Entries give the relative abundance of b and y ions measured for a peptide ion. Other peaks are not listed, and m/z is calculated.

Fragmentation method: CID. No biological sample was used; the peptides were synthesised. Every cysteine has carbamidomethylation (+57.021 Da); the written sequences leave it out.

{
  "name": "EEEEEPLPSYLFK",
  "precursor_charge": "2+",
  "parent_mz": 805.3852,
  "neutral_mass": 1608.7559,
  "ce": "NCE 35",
  "peak_list": [[964.550, 100, "y8"], [754.413, 49, "y6"], [1093.593, 17, "y9"], [646.220, 15, "b5"], [856.357, 13, "b7"], [388.135, 9, "b3"], [259.092, 8, "b2"], [1222.635, 7, "y10"], [1463.658, 4, "b12"], [407.265, 3, "y3"], [517.178, 3, "b4"], [740.864, 3, "y12++"], [867.497, 3, "y7"], [1203.505, 3, "b10"], [1316.589, 3, "b11"], [1351.678, 3, "y11"], [294.181, 2, "y2"], [570.329, 2, "y4"], [657.361, 2, "y5"], [676.343, 2, "y11++"], [743.273, 2, "b6"], [482.779, 1, "y8++"], [611.821, 1, "y10++"]]
}

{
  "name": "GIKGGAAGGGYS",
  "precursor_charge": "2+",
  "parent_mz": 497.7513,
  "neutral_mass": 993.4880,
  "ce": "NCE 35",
  "peak_list": [[445.230, 100, "b11++"], [696.295, 51, "y9"], [726.389, 43, "b10"], [824.390, 43, "y10"], [440.178, 34, "y5"], [889.453, 33, "b11"], [555.325, 30, "b7"], [484.288, 16, "b6"], [413.251, 15, "b5"], [469.241, 13, "y11++"], [269.113, 11, "y2"], [412.698, 11, "y10++"], [511.215, 11, "y6"], [612.346, 11, "b8"], [669.368, 10, "b9"], [335.188, 8, "b9++"], [299.208, 7, "b3"], [639.273, 7, "y8"], [171.113, 5, "b2"], [363.698, 5, "b10++"], [383.156, 5, "y4"], [582.252, 5, "y7"], [278.166, 3, "b7++"], [326.135, 3, "y3"], [356.229, 3, "b4"]]
}

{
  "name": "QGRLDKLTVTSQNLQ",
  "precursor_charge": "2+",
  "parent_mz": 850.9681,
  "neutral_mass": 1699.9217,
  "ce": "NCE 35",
  "peak_list": [[777.934, 100, "b14++"], [1011.595, 57, "b9"], [570.299, 47, "b5"], [1131.637, 44, "y10"], [786.939, 41, "y14++"], [690.342, 33, "y6"], [811.478, 33, "b7"], [721.392, 28, "b13++"], [912.526, 22, "b8"], [890.458, 18, "y8"], [789.410, 17, "y7"], [1112.642, 17, "b10"], [758.428, 16, "y13++"], [698.394, 14, "b6"], [1003.542, 11, "y9"], [1327.733, 11, "b12"], [589.294, 8, "y5"], [664.370, 7, "b12++"], [1199.674, 7, "b11"], [374.203, 6, "y3"], [455.272, 6, "b4"], [680.378, 6, "y12++"], [502.262, 4, "y4"], [1246.664, 4, "y11"], [1554.860, 4, "b14"], [600.341, 3, "b11++"], [1359.748, 3, "y12"], [260.160, 2, "y2"], [342.188, 2, "b3"], [556.825, 2, "b10++"], [566.322, 2, "y10++"], [1441.776, 2, "b13"], [456.767, 1, "b8++"], [506.301, 1, "b9++"], [623.836, 1, "y11++"]]
}

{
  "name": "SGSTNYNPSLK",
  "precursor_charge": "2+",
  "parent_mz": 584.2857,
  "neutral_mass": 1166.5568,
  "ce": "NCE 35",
  "peak_list": [[558.325, 100, "y5"], [444.282, 95, "y4"], [721.388, 84, "y6"], [835.431, 54, "y7"], [512.259, 30, "y9++"], [936.479, 20, "y8"], [468.743, 17, "y8++"], [724.290, 16, "b7"], [610.247, 13, "b6"], [447.183, 10, "b5"], [1021.458, 9, "b10"], [540.770, 7, "y10++"], [232.093, 6, "b3"], [347.229, 6, "y3"], [1023.511, 6, "y9"], [260.197, 5, "y2"], [333.140, 3, "b4"], [418.219, 3, "y7++"], [821.342, 2, "b8"], [908.374, 2, "b9"]]
}

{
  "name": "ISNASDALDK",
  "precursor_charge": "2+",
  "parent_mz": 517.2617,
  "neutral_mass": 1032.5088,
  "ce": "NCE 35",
  "peak_list": [[833.400, 100, "y8"], [648.320, 77, "y6"], [920.432, 39, "y9"], [719.357, 38, "y7"], [386.203, 25, "b4"], [201.123, 23, "b2"], [460.720, 17, "y9++"], [417.204, 16, "y8++"], [446.261, 12, "y4"], [561.288, 12, "y5"], [473.235, 11, "b5"], [887.411, 9, "b9"], [262.140, 6, "y2"], [315.166, 6, "b3"], [375.224, 5, "y3"], [588.262, 5, "b6"], [772.384, 5, "b8"], [324.664, 4, "y6++"], [659.299, 4, "b7"], [360.182, 2, "y7++"], [147.113, 1, "y1"]]
}

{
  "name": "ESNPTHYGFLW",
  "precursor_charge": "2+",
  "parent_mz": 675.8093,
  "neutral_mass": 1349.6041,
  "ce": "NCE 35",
  "peak_list": [[1146.521, 100, "b10"], [666.284, 78, "b6"], [573.764, 69, "b10++"], [318.181, 40, "y2"], [205.097, 39, "y1"], [1033.437, 38, "b9"], [1020.494, 30, "y8"], [443.688, 12, "b8++"], [510.751, 11, "y8++"], [567.772, 11, "y9++"], [611.288, 9, "y10++"], [529.225, 8, "b5"], [822.393, 8, "y6"], [1134.537, 8, "y9"], [333.646, 7, "b6++"], [465.250, 7, "y3"], [517.222, 7, "b9++"], [886.369, 7, "b8"], [685.334, 6, "y5"], [829.348, 6, "b7"], [331.125, 4, "b3"], [522.271, 4, "y4"], [217.082, 3, "b2"], [415.177, 3, "b7++"], [462.224, 2, "y7++"], [923.441, 2, "y7"], [428.178, 1, "b4"]]
}

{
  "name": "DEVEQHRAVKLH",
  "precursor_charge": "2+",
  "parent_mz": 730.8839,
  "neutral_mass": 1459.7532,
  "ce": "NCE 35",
  "peak_list": [[673.370, 100, "y11++"], [653.349, 55, "b11++"], [1305.691, 47, "b11"], [596.807, 45, "b10++"], [1192.607, 42, "b10"], [1064.512, 40, "b9"], [608.849, 33, "y10++"], [723.462, 20, "y6"], [860.521, 20, "y7"], [494.794, 17, "y8++"], [269.161, 15, "y2"], [532.760, 13, "b9++"], [894.406, 13, "b7"], [397.256, 12, "y3"], [567.361, 12, "y5"], [965.444, 12, "b8"], [1117.623, 12, "y9"], [601.246, 10, "b5"], [559.315, 8, "y9++"], [988.580, 7, "y8"], [245.077, 5, "b2"], [483.225, 5, "b8++"], [496.324, 5, "y4"], [344.145, 3, "b3"], [473.188, 3, "b4"], [1216.691, 2, "y10"]]
}

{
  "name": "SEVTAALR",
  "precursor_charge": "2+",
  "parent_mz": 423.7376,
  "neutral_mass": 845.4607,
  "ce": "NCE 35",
  "peak_list": [[630.393, 100, "y6"], [531.325, 77, "y5"], [217.082, 67, "b2"], [316.150, 40, "b3"], [430.277, 22, "y4"], [359.240, 18, "y3"], [288.203, 9, "y2"], [417.198, 8, "b4"], [488.235, 7, "b5"], [175.119, 3, "y1"], [559.272, 3, "b6"], [672.356, 2, "b7"]]
}

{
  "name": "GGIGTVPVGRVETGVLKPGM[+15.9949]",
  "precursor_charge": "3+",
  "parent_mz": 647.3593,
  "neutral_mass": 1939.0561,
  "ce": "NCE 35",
  "peak_list": [[728.403, 100, "y14++"], [856.972, 10, "y17++"], [485.272, 8, "b6"], [777.937, 8, "y15++"], [561.307, 6, "y5"], [630.342, 6, "y12++"], [690.386, 5, "b15++"], [828.461, 5, "y16++"], [681.393, 4, "b8"], [612.341, 3, "b13++"], [717.396, 3, "y7"], [738.414, 3, "b9"], [810.975, 3, "b17++"], [320.127, 2, "y3"], [448.222, 2, "y4"], [601.832, 2, "y11++"], [660.375, 2, "y6"], [746.928, 2, "b16++"], [818.444, 2, "y8"], [582.325, 1, "b7"]]
}

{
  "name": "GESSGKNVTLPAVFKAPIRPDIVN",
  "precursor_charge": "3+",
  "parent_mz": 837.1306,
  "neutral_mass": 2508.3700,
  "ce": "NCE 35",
  "peak_list": [[923.531, 100, "y8"], [793.930, 96, "b16++"], [994.568, 75, "y9"], [973.495, 48, "b10"], [768.948, 34, "y14++"], [982.570, 32, "y18++"], [759.363, 29, "b8"], [925.549, 22, "y17++"], [1240.653, 22, "b13"], [1189.166, 21, "b23++"], [694.364, 19, "b14++"], [1139.631, 18, "b22++"], [876.014, 16, "y16++"], [1122.663, 16, "y10"], [1083.089, 15, "b21++"], [1387.722, 14, "b14"], [1269.731, 13, "y11"], [977.049, 12, "b19++"], [758.412, 11, "b15++"], [825.490, 11, "y15++"], [1141.585, 11, "b12"], [620.830, 9, "b13++"], [713.394, 9, "y6"], [561.835, 7, "y10++"], [571.296, 7, "b12++"], [635.369, 7, "y11++"], [557.293, 6, "y5"], [860.411, 6, "b9"], [660.295, 5, "b7"], [898.999, 5, "b18++"], [1025.576, 5, "b20++"], [1075.128, 5, "y20++"], [546.252, 4, "b6"], [1046.618, 4, "y19++"], [1226.682, 4, "y23++"], [487.251, 3, "b10++"], [720.422, 3, "y13++"], [826.478, 3, "y7"], [418.157, 2, "b5"], [497.788, 2, "y9++"], [535.777, 2, "b11++"], [842.457, 2, "b17++"], [1070.548, 2, "b11"], [1118.644, 2, "y21++"], [1162.160, 2, "y22++"], [1368.800, 2, "y12"], [1515.817, 2, "b15"], [1536.890, 2, "y14"], [430.709, 1, "b9++"], [462.269, 1, "y8++"]]
}

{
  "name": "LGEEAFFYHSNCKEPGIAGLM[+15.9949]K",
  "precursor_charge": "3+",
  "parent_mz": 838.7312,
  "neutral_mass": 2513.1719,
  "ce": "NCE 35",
  "peak_list": [[1007.979, 100, "y17++"], [802.449, 90, "y8"], [1043.498, 70, "y18++"], [934.445, 57, "y16++"], [856.872, 53, "b14++"], [860.911, 40, "y15++"], [1108.019, 30, "y19++"], [710.850, 27, "y13++"], [794.372, 27, "b7"], [931.492, 23, "y9"], [779.379, 17, "y14++"], [792.351, 17, "b13++"], [1059.587, 17, "y10"], [1094.494, 17, "b9"], [1172.541, 17, "y20++"], [1201.051, 17, "y21++"], [647.304, 13, "b6"], [667.334, 13, "y12++"], [957.435, 13, "b8"], [1181.526, 13, "b10"], [1184.541, 13, "b21++"], [429.198, 10, "b4"], [464.254, 10, "y4"], [500.235, 10, "b5"], [535.291, 10, "y5"], [610.312, 10, "y11++"], [705.396, 10, "y7"], [728.304, 10, "b12++"], [933.909, 10, "b16++"], [990.451, 10, "b17++"], [401.728, 7, "y8++"], [466.250, 7, "y9++"], [591.267, 7, "b10++"], [648.375, 7, "y6"], [1025.970, 7, "b18++"], [1054.481, 7, "b19++"], [1111.023, 7, "b20++"], [1295.569, 7, "b11"], [300.155, 3, "b3"], [407.232, 3, "y3"], [905.399, 3, "b15++"]]
}